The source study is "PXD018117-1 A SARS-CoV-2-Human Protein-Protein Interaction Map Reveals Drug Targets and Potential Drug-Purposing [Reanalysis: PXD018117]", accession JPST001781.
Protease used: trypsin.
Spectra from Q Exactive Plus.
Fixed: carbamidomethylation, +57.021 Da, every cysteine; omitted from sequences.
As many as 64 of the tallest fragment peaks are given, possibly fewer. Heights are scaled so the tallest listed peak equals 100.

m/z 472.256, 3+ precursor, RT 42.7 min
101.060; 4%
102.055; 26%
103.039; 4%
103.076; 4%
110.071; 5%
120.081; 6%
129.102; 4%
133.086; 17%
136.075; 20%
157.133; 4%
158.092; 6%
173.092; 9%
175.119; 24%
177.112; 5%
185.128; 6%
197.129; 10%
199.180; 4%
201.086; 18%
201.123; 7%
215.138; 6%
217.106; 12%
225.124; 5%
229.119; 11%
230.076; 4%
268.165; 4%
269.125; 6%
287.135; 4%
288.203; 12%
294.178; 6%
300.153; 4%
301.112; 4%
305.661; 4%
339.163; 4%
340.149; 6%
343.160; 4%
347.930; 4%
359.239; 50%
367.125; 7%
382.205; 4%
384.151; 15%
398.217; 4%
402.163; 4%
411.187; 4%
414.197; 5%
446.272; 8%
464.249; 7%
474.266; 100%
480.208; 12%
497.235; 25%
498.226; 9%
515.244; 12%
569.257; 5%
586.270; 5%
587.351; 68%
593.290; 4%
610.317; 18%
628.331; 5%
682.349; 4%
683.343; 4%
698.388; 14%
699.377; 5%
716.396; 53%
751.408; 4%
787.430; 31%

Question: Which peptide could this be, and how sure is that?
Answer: IDNATLAELDALR, 0.99

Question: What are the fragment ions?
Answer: 102.055 is imm E; 157.133 is internal LA-CO; 158.092 is y1-NH3; 173.092 is internal AT; 175.119 is y1; 185.128 is internal LA; 197.129 is internal TL-H2O; 201.086 is internal AE; 201.123 is a2; 215.138 is internal TL; 229.119 is b2; 230.076 is internal DN; 269.125 is internal NAT-H2O; 287.135 is internal NAT; 288.203 is y2; 294.178 is y5^2; 300.153 is internal LDA; 301.112 is internal DNA; 343.160 is b3; 359.239 is y3; 402.163 is internal DNAT; 414.197 is b4; 474.266 is y4; 497.235 is b5-H2O; 515.244 is b5; 587.351 is y5; 610.317 is b6-H2O; 628.331 is b6; 698.388 is y6-H2O; 716.396 is y6; 787.430 is y7

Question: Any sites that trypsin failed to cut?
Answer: No site was missed.